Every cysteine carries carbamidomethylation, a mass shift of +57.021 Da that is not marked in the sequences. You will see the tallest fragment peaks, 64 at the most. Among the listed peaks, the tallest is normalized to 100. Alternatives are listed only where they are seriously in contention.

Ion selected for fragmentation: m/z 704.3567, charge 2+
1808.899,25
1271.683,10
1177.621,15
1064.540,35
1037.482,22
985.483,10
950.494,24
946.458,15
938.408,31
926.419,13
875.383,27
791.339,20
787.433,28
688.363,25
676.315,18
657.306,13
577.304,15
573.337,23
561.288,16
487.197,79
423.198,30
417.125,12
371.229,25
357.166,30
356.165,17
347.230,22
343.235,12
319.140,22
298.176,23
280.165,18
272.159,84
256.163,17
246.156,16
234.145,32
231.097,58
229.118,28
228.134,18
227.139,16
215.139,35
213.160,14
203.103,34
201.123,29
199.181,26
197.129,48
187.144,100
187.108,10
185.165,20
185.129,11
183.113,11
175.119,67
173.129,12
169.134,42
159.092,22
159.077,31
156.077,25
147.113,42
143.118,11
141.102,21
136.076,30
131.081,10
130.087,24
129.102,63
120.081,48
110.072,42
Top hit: TEINYVDIVGER (confidence 99%)
Modifications: none | Precursor error: -3.8 ppm | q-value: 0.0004 | Precursor neutral mass: 1406.699 Da
Labelled peaks:
136.076	imm Y
175.119	y1
203.103	a2
231.097	b2
573.337	y5
688.363	y6
787.433	y7
950.494	y8
1064.540	y9
1177.621	y10

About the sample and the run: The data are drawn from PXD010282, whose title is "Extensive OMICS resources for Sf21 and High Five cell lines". The study covers Spodoptera frugiperda and Trichoplusia ni. Recorded for this sample: strain: Sf21; material: cells; extract: tryptic peptides, high pH reversed-phase prefractionated; method: MaxQuant Andromeda peak list, HCD FTMS. The digesting enzyme was trypsin. Fragment peaks have been charge-reduced to 1+ wherever their charge could be determined.